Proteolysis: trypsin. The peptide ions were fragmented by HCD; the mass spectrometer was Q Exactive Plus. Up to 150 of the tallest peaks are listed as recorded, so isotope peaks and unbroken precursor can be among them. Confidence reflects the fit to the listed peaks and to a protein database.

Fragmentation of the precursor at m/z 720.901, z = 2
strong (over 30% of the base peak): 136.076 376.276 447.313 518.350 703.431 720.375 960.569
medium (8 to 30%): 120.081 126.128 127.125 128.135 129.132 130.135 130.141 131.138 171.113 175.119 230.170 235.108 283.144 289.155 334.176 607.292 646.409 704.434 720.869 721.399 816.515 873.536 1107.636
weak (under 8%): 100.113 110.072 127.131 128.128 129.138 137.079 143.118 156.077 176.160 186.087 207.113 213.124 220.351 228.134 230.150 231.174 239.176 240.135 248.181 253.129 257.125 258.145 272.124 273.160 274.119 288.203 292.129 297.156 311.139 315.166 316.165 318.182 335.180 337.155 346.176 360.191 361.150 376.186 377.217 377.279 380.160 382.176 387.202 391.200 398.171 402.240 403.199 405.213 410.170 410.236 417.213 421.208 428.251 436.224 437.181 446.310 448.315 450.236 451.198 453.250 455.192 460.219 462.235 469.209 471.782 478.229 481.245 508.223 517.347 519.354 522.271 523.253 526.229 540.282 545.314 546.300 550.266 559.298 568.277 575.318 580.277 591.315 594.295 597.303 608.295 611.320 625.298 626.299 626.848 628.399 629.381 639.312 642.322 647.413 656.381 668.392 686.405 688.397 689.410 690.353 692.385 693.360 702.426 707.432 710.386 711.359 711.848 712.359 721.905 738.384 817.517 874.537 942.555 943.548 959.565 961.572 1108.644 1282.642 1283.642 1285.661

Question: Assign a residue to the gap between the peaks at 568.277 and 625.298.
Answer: Difference 57.021, in line with glycine (G) (residue mass 57.021).

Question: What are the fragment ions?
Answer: y1 376.276 | y2 447.313 | y3 518.350 | y4 646.409 | y5 703.431 | y6 816.515 | y7 873.536 | y8 960.569 | y9 1107.636 | b2 171.113 | b3 334.176 | b4 481.245 | b5 568.277 | b6 625.298 | b7 738.384 | y4-18 628.399 | y4-17 629.381 | y5-17 686.405 | y8-18 942.555 | y8-18^2 471.782 | y9-18^2 545.314 | y10-18^2 626.848 | b3-18 316.165 | b5-18 550.266 | b6-18 607.292 | a2 143.118 | a4 453.250 | a5 540.282 | a6 597.303 | a7 710.386 | internal GQ 186.087 | internal AY-28 207.113 | internal GIG 228.134 | internal AY 235.108 | internal SGI-18 240.135 | internal GQA 257.125 | internal SGI 258.145 | internal FSG-18 274.119 | internal YF-28 283.144 | internal FSG 292.129 | internal YF 311.139 | internal SGIG 315.166 | internal YFS-18 380.160 | internal AYF 382.176 | internal YFS 398.171 | internal FSGI 405.213 | internal YFSG 455.192 | internal AYFS 469.209 | Imm-F 120.081 | Imm-Y 136.076 | intact tag 230.170 | tag reporter 126.128 | tag reporter 127.125 | tag reporter 127.131 | tag reporter 128.128 | tag reporter 128.135 | tag reporter 129.132 | tag reporter 129.138 | tag reporter 130.135 | tag reporter 130.141 | tag reporter 131.138 | Imm-Y isotope 137.079 | intact tag isotope 231.174 | b3 isotope 335.180 | y1 isotope 377.279 | y2 isotope 448.315 | y3 isotope 519.354 | b6-18 isotope 608.295 | b6 isotope 626.299 | y4 isotope 647.413 | y5 isotope 704.434 | y6 isotope 817.517 | y7 isotope 874.537 | y8 isotope 961.572 | y9 isotope 1108.644

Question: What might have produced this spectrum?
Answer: VAYFSGIGQAAK[+229.1629], 0.90

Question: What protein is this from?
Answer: 2-oxoacid ferredoxin oxidoreductase (DQK91_21480, A0A6P1ZBS4), residues 41 to 52 (not unique: other genes encoding it, 1).

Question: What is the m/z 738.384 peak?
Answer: mz=738.384; ion=b7; description=the first 7 residues (VAYFSGI), charge 1+

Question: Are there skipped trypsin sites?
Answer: None present.

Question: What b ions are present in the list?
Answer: b2, b3, b4, b5, b6 and b7.